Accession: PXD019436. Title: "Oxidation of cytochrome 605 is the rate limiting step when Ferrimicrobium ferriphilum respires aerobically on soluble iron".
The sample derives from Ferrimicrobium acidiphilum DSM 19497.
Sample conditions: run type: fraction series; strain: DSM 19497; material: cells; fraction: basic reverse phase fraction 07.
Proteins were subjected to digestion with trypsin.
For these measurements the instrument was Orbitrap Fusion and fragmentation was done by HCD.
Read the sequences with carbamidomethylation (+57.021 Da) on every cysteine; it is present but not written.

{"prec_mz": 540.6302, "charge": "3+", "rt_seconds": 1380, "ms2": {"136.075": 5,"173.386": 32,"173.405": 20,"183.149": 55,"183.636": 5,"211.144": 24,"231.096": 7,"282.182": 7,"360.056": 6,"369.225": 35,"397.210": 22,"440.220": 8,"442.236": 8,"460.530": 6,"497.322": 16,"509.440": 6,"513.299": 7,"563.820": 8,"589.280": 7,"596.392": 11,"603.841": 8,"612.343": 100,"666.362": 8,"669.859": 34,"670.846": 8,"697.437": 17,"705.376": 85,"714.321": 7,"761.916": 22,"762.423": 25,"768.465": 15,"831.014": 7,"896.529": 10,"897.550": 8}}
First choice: PLADPTEQATVKPPR
Posterior probability: 99%
Other contenders: none found
PTMs: none
Formula: C71H118N20O23
Error: +0.6 ppm
Explained intensity: 77%
Bond coverage: 12 of 14
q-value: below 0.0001
Protein: Menaquinol-cytochrome c reductase cytochrome c subunit (qcrC, A0A0D8FWD7)
Organism: Ferrimicrobium acidiphilum
Neutral mass: 1618.869 Da
Residues whose order the peaks leave open: P13-R15
Ion assignments: a2 at 183.15, b2 at 211.14, int(TE) at 231.10, b3 at 282.18, y3 at 369.23, b4 at 397.21, y4 at 497.32, y9^2 at 513.30, y10^2 at 563.82, y5 at 596.39, y11^2 at 612.34, y12^2 at 669.86, y6 at 697.44, y13^2 at 705.38, y14^2 at 761.92, y14^2 isotope at 762.42, y7 at 768.47, y8 at 896.53